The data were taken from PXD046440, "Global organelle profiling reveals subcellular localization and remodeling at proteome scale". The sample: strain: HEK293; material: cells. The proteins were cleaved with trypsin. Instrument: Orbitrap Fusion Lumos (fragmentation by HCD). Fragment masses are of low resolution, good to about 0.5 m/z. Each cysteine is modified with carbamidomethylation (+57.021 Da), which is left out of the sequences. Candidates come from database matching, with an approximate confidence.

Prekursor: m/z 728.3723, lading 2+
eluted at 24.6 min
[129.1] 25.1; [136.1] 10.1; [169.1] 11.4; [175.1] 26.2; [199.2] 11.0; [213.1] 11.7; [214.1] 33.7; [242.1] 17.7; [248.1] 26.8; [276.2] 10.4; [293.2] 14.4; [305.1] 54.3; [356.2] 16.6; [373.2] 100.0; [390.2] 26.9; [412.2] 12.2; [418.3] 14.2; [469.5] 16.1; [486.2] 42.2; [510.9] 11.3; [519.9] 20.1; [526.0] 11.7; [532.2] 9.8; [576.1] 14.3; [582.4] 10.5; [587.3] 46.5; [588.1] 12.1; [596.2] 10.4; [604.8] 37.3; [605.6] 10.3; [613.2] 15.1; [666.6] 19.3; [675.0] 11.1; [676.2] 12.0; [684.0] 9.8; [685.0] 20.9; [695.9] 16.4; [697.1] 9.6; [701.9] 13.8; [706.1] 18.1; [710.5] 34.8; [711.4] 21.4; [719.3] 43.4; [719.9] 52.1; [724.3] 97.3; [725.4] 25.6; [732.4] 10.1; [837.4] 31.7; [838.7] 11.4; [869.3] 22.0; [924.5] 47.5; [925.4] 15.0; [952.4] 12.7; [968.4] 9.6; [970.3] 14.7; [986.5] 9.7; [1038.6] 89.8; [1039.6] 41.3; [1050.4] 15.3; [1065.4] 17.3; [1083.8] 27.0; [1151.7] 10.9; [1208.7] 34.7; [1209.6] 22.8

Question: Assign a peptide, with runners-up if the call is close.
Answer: SCGINSLHTLPTR [99%]

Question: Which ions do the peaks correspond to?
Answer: 175.1 y1 | 248.1 b2 | 276.2 y2 | 305.1 b3 | 373.2 y3 | 390.2 a4 | 418.3 b4 | 486.2 y4 | 519.9 y9++ | 532.2 b5 | 587.3 y5 | 588.1 y5 iso1 | 604.8 y11++ | 685.0 y12++ | 719.3 precursor-H2O++ | 724.3 y6 | 725.4 y6 iso1 | 732.4 b7 | 837.4 y7 | 869.3 b8 | 924.5 y8 | 925.4 y8 iso1 | 952.4 b9-H2O | 970.3 b9 | 1038.6 y9 | 1039.6 y9 iso1 | 1065.4 b10-H2O | 1151.7 y10 | 1208.7 y11 | 1209.6 y11 iso1